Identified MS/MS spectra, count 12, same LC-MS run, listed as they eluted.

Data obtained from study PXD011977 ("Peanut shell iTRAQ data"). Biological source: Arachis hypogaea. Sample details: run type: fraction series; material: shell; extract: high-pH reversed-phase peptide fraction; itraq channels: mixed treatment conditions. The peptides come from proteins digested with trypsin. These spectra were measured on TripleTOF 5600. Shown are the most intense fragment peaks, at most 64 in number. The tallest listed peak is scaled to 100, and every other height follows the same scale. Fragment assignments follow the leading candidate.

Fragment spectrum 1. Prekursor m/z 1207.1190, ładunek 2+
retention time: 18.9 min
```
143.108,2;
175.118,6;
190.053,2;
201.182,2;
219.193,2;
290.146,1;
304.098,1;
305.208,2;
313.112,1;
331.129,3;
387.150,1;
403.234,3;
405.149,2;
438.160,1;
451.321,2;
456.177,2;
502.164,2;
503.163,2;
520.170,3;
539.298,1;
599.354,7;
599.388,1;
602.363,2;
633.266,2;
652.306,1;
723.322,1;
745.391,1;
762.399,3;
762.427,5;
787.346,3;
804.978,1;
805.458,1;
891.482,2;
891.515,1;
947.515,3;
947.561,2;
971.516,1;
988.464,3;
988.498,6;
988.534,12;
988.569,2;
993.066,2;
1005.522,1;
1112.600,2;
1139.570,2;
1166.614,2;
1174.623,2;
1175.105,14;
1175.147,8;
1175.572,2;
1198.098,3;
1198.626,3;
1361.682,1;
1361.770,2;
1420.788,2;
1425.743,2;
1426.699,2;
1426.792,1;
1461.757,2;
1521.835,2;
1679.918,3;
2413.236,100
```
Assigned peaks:
2413.236 precursor
599.354 y5
988.498 y8
175.118 y1
762.427 y6
1198.098 precursor-H2O++
403.234 y3
520.170 b4
1679.918 y12
947.515 y14++
190.053 b1
405.149 b3
1425.743 b10
1420.788 y9
1112.600 y17++
633.266 b5
502.164 b4-H2O
1521.835 y10
304.098 b2
745.391 y6-NH3
290.146 y2
Putative IDs: {"[Acetyl]-M[Oxidation]NTDITASTK[iTRAQ8plex]PEYPVIDR": "confident"}
Precursor error: +3.5 ppm; Bond coverage: 14 of 17

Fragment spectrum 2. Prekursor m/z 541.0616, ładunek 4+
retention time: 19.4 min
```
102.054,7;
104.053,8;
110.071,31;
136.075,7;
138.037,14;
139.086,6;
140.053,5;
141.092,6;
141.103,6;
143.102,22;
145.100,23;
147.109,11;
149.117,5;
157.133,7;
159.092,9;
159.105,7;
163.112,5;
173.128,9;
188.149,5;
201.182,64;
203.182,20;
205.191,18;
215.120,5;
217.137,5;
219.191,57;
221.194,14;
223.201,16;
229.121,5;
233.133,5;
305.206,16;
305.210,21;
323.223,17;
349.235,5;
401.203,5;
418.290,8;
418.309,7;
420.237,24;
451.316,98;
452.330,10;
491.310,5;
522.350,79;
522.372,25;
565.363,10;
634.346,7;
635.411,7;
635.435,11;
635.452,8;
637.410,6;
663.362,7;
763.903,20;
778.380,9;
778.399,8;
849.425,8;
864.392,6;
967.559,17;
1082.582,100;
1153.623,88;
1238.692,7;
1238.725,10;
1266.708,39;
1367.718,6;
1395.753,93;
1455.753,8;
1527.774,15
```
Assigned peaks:
1082.582 b4
451.316 y1
1395.753 b7
1153.623 b5
522.350 y2
1266.708 b6
420.237 b1
305.210 tag ion
763.903 b8++
967.559 b3
635.435 y3
104.053 M immonium
102.054 E immonium
Putative IDs: {"[iTRAQ8plex]-DK[iTRAQ8plex]DDAIEMLAK[iTRAQ8plex]": "confident"}
Precursor error: -2.6 ppm; Bond coverage: 9 of 10

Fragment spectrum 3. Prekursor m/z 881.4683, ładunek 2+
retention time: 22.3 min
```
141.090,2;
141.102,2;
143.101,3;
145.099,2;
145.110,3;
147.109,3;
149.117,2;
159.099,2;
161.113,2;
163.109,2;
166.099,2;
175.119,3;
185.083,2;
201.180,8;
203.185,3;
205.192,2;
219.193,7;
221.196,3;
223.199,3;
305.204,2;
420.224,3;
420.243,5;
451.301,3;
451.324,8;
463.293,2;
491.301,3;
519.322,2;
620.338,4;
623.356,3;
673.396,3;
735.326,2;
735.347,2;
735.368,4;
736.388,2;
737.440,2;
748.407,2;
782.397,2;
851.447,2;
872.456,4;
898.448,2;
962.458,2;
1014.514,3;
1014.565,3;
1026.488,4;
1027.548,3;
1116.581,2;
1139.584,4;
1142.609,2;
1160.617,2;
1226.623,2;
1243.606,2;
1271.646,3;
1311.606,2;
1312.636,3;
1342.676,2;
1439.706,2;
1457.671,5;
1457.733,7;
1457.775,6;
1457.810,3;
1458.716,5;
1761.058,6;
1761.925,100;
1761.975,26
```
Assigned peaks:
451.324 y1
735.368 b3
1026.488 b5
1139.584 b6
872.456 precursor-H2O++
620.338 b2
623.356 y3
1271.646 y8
491.301 b1
1142.609 y7
1311.606 b8
463.293 a1
898.448 b4
Putative IDs: {"[iTRAQ8plex]-WEDYQLGDK[iTRAQ8plex]": "fairly confident"}
Precursor error: +1.5 ppm; Bond coverage: 7 of 8; Source protein: Nucleoporin autopeptidase (DS421_19g656710, A0A6B9V803)

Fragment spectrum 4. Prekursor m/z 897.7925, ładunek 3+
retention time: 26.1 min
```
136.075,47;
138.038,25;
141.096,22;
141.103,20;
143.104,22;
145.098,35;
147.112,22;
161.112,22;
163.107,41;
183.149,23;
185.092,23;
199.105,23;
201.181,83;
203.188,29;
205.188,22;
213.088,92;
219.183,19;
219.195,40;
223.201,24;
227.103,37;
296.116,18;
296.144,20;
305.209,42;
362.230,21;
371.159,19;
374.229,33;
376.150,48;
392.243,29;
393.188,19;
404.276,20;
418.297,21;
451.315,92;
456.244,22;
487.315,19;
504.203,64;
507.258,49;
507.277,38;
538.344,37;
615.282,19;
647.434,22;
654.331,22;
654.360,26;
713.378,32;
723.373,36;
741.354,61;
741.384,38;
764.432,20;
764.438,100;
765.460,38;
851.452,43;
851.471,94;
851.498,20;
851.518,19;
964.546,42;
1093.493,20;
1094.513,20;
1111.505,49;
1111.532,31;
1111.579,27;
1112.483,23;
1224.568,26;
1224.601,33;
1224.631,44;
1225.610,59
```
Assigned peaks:
764.438 y4
851.471 y5
451.315 y1
504.203 int PDYQ
376.150 int PDY
136.075 Y immonium
305.209 tag ion
964.546 y6
507.277 b2
741.384 b4
538.344 y2
723.373 b4-H2O
1224.601 b9
1111.532 b8
392.243 b1
654.331 b3
1093.493 b8-H2O
Putative IDs: {"[iTRAQ8plex]-SDFSPESGLPDYQISPESK[iTRAQ8plex]": "confident"}
Precursor error: +0.7 ppm; Bond coverage: 11 of 18

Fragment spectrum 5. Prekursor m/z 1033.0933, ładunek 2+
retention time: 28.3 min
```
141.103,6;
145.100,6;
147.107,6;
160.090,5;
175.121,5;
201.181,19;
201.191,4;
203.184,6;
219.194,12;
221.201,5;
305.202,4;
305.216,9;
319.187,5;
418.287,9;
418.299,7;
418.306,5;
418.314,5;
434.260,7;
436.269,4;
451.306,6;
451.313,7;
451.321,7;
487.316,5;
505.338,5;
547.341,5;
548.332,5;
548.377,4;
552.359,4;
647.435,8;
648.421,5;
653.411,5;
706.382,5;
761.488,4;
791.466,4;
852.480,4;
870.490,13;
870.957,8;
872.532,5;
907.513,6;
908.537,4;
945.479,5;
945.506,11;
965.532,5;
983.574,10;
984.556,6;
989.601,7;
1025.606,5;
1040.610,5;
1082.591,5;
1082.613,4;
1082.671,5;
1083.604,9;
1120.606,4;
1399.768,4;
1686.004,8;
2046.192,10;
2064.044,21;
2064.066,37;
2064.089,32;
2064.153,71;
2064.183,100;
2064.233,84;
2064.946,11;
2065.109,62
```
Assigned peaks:
870.490 b5
983.574 b6
305.216 tag ion
451.321 y1
418.299 b1
1040.610 b7
653.411 y3
505.338 b2
487.316 b2-H2O
1025.606 y6
852.480 b5-H2O
1082.613 y7
552.359 y2
Putative IDs: {"[iTRAQ8plex]-ISTYTIGPFQTTK[iTRAQ8plex]": "fairly confident"}
Precursor error: +0.2 ppm; Bond coverage: 8 of 12

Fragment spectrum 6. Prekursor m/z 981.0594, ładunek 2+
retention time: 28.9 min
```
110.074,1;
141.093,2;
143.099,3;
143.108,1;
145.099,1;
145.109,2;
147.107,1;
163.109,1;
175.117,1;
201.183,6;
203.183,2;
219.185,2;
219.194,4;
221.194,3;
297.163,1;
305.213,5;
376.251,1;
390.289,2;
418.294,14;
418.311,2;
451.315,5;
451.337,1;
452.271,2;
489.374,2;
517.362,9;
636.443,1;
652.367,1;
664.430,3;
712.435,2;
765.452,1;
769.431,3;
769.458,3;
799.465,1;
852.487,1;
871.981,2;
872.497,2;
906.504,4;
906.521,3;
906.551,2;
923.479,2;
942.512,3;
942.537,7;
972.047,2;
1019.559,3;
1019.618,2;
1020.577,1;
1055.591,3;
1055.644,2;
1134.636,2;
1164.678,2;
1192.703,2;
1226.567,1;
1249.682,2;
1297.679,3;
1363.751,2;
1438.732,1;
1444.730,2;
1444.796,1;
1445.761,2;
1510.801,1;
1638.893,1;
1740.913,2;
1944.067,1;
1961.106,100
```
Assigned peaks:
1961.106 precursor
418.294 b1
517.362 b2
305.213 tag ion
451.315 y1
906.504 y6
1055.591 b6
769.458 y5
664.430 b3
942.512 b5
1297.679 y9
1444.730 y10
1134.636 y8
972.047 precursor-H2O++
1249.682 b8
489.374 a2
712.435 y4
1363.751 b10
1510.801 b11
636.443 a3
110.074 H immonium
Putative IDs: {"[iTRAQ8plex]-LVFYDLHGGGFK[iTRAQ8plex]": "confident"}
Precursor error: +0.5 ppm; Bond coverage: 10 of 11

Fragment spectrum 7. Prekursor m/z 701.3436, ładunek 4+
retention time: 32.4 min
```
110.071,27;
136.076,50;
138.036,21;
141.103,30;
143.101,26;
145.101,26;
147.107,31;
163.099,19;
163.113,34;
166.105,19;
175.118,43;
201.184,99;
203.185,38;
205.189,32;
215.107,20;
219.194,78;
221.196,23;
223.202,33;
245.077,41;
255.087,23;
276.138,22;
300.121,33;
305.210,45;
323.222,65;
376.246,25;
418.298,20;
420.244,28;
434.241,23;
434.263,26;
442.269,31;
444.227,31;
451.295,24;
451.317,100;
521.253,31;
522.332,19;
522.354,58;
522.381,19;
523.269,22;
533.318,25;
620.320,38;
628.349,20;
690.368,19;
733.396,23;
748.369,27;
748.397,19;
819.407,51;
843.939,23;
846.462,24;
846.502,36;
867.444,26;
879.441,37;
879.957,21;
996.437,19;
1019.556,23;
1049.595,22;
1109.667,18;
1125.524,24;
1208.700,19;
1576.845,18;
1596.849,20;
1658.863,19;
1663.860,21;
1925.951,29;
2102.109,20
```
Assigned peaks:
819.407 b5
136.076 Y immonium
305.210 tag ion
175.118 y1
748.369 b4
376.246 b1
996.437 y9
Putative IDs: {"[iTRAQ8plex]-AQDEALSLFPSDVESGSNQANYR": "fairly confident"}
Precursor error: +1.5 ppm; Bond coverage: 5 of 22

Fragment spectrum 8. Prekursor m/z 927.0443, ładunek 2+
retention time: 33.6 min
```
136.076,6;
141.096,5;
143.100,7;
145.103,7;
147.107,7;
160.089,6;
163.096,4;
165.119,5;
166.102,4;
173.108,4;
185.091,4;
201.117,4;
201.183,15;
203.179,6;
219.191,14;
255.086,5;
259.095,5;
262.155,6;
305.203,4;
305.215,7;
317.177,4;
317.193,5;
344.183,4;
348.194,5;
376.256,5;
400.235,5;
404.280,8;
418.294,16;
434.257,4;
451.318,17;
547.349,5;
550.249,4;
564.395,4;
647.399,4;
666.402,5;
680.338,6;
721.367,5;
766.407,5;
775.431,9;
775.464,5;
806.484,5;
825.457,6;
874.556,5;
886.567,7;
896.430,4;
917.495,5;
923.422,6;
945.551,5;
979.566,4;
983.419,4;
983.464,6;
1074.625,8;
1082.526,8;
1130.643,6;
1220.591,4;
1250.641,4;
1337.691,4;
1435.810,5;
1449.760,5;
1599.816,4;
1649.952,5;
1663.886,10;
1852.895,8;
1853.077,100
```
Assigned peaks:
1853.077 precursor
451.318 y1
418.294 b1
666.402 y3
1435.810 y10
945.551 b6
547.349 b2
775.464 b4
979.566 y6
Putative IDs: {"[iTRAQ8plex]-LEVEVAELSQK[iTRAQ8plex]": "fairly confident"}
Precursor error: -1.4 ppm; Bond coverage: 7 of 10; Source protein: ACB domain-containing protein (Ahy_A06g027387, A0A445CNH9)

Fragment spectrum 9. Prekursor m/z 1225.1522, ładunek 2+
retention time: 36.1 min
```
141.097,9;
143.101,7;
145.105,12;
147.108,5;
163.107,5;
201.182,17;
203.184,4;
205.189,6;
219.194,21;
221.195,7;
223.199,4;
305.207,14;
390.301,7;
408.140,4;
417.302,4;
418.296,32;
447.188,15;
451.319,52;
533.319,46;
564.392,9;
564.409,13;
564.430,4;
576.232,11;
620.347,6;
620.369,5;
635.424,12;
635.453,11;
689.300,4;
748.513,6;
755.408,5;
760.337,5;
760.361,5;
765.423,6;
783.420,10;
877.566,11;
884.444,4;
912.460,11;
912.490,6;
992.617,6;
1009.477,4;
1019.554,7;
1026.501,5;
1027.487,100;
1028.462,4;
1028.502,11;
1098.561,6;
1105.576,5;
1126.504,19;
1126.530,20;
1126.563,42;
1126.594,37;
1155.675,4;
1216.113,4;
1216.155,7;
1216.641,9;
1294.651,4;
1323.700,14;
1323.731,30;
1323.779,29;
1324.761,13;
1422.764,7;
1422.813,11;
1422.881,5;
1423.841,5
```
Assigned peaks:
1027.487 b6
451.319 y1
533.319 b2
1126.563 b7
418.296 b1
1323.731 y9
447.188 int PAYD
564.409 y2
576.232 int PAYDE
877.566 y5
912.460 b5
1422.813 y10
783.420 b4
1216.641 precursor-NH3++
390.301 a1
1216.155 precursor-H2O++
748.513 y4
620.347 b3
1098.561 a7
765.423 b4-H2O
1155.675 y7
1009.477 b6-H2O
408.140 int YED
1294.651 b9
Putative IDs: {"[iTRAQ8plex]-IDSYEDVPAYDELALK[iTRAQ8plex]": "confident"}
Precursor error: +0.5 ppm; Bond coverage: 12 of 15; Source protein: Cysteine proteinase (Ahy_B06g085984, A0A444YW80)

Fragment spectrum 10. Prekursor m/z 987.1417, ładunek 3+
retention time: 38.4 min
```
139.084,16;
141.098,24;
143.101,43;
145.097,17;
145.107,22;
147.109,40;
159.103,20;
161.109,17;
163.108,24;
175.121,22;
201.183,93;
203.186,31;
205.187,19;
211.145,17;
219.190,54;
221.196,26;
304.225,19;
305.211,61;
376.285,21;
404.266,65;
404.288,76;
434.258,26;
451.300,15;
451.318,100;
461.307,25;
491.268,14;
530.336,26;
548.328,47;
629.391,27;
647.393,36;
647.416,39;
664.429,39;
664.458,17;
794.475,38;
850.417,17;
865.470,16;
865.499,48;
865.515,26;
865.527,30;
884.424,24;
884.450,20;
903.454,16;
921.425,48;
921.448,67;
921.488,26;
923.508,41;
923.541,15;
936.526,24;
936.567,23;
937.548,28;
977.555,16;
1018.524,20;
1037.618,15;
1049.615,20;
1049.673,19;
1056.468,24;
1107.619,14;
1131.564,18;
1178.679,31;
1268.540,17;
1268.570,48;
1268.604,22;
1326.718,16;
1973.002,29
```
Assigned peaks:
921.448 b6
305.211 tag ion
434.258 b1
884.424 y7
1056.468 y9
175.121 y1
1131.564 b8
1268.540 y11
903.454 b6-H2O
Putative IDs: {"[iTRAQ8plex]-EVSDADPLATSSTLPDGDFSEAFQR": "fairly confident"}
Precursor error: -0.2 ppm; Bond coverage: 7 of 24

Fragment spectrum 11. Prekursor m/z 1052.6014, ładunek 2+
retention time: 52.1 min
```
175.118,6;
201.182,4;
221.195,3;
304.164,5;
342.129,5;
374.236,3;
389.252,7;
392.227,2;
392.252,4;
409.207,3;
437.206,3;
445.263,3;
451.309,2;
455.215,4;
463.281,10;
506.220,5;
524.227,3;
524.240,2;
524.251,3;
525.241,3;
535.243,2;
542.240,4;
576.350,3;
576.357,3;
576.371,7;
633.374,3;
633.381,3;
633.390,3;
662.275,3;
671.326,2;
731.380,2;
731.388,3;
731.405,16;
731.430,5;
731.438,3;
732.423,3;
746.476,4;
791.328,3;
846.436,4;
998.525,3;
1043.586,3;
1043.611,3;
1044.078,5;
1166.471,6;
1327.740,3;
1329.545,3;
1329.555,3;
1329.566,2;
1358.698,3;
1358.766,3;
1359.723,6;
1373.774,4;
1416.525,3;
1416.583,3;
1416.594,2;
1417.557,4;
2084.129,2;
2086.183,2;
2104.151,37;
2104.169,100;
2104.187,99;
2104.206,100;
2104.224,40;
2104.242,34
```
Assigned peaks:
2104.206 precursor
731.405 y7
463.281 b2
576.371 b3
389.252 y3
175.118 y1
1044.078 precursor-NH3++
392.252 b1
746.476 b5
846.436 y8
1373.774 b11
633.390 b4
1043.586 precursor-H2O++
445.263 b2-H2O
Putative IDs: {"[iTRAQ8plex]-SAIGIGTLLQDGLGDTIR": "fairly confident"}
Precursor error: +1.9 ppm; Bond coverage: 9 of 17

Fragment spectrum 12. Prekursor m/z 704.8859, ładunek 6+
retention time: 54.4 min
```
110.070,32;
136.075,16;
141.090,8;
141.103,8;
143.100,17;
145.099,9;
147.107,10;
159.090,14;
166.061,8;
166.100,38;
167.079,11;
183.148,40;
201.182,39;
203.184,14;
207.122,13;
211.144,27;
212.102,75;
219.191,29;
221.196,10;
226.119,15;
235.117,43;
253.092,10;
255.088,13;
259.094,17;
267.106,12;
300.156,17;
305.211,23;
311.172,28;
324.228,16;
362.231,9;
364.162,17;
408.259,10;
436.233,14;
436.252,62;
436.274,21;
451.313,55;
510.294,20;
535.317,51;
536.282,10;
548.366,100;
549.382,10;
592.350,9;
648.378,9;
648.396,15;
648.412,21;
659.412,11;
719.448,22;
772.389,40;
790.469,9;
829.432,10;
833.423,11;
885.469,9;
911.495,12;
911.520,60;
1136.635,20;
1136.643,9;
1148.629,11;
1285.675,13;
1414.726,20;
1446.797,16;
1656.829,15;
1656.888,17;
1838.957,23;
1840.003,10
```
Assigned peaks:
548.366 y2
212.102 int PN
436.252 b1
911.520 y5
451.313 y1
535.317 b2
235.117 int PH
183.148 int PL-CO
772.389 b12++
110.070 H immonium
311.172 int PNV
211.144 int PL
305.211 tag ion
1838.957 b32++
719.448 b4
648.412 b3
510.294 int PLLAD
1136.635 y7
1414.726 b11
1656.888 y12-H2O
300.156 int VAE
259.094 int EE
364.162 int PHE
1446.797 y10
324.228 int PLL
226.119 int PQ
1656.829 b13
207.122 int PH-CO
1285.675 b10
267.106 int HE
1148.629 b9
659.412 y3-H2O
536.282 int PNVPQ
829.432 y12-NH3++
408.259 a1
253.092 int DH
885.469 b14++
790.469 b5
Putative IDs: {"[iTRAQ8plex]-MVLAASGVDHEELLSVAEPLLADLPNVPQPHEPK[iTRAQ8plex]": "fairly confident"}
Precursor error: -1.0 ppm; Bond coverage: 16 of 33; Source protein: Complex III subunit II (Ahy_B09g095018, A0A444XCR7)